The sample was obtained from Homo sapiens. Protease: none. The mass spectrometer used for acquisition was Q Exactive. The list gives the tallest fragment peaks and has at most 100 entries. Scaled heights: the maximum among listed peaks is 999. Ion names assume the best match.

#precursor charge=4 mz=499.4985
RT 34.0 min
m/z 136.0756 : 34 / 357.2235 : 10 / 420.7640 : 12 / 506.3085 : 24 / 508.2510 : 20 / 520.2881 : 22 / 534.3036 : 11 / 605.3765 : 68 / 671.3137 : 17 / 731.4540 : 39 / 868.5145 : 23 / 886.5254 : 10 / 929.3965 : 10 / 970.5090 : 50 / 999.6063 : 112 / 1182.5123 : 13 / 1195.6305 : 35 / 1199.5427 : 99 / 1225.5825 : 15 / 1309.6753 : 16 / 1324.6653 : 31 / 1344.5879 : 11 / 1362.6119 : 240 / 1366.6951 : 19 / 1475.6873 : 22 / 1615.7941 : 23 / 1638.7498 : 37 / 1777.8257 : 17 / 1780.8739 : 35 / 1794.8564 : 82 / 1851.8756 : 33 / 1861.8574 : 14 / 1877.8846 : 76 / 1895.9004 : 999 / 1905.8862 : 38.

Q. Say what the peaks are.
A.
508.25 → y4
671.31 → y5
929.40 → y7
1199.54 → y9
1362.61 → y10
1475.69 → y11
1638.75 → y12
1794.86 → y13
1895.90 → y14
357.22 → b3
520.29 → b4
1195.63 → b9
1324.67 → b10
1182.51 → y9-NH3
1344.59 → y10-H2O
1777.83 → y13-NH3
1877.88 → y14-H2O
534.30 → internal TRYI
136.08 → Y immonium

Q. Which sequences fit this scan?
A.
- VTRYIYNREEYARFD - high, 99%

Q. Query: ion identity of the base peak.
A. That peak, m/z 1895.9004, is y14: the last 14 residues (TRYIYNREEYARFD), charge 1+.